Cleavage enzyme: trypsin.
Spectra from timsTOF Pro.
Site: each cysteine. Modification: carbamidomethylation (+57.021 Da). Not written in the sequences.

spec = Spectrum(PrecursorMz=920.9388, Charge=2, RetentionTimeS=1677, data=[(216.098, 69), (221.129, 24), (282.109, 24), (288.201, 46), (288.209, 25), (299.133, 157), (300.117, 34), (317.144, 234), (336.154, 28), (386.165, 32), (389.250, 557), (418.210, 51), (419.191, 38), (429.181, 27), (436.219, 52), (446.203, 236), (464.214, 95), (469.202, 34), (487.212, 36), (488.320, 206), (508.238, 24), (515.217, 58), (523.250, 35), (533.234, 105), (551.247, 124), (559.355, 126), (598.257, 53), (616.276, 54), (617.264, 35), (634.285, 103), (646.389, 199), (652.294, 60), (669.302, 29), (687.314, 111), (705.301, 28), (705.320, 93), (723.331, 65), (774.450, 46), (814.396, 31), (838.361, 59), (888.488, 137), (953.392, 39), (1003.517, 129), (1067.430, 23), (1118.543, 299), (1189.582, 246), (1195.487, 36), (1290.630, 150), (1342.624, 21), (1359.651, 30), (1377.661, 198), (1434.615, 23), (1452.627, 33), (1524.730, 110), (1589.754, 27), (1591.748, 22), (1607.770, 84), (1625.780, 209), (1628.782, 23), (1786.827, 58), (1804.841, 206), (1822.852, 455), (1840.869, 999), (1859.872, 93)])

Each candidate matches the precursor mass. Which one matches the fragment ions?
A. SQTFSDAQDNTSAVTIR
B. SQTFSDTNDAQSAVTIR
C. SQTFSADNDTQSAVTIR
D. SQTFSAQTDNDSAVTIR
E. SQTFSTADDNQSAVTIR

Candidate E, SQTFSTADDNQSAVTIR. How many b and y ions match? 15 for A, 17 for B, 17 for C, 15 for D and 25 for E.

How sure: 99%
Peak labels: 288.201: y2, 389.250: y3, 488.320: y4, 559.355: y5, 646.389: y6, 774.450: y7, 888.488: y8, 1003.517: y9, 1118.543: y10, 1189.582: y11, 1290.630: y12, 1377.661: y13, 1524.730: y14, 1625.780: y15, 216.098: b2, 317.144: b3, 464.214: b4, 551.247: b5, 652.294: b6, 723.331: b7, 838.361: b8, 953.392: b9, 1067.430: b10, 1195.487: b11, 1452.627: b14, 1359.651: y13-H2O, 1607.770: y15-H2O, 299.133: b3-H2O, 300.117: b3-NH3, 446.203: b4-H2O, 533.234: b5-H2O, 634.285: b6-H2O, 705.320: b7-H2O, 1434.615: b14-H2O, 436.219: a4, 523.250: a5, 1840.869: precursor, 336.154: TFS internal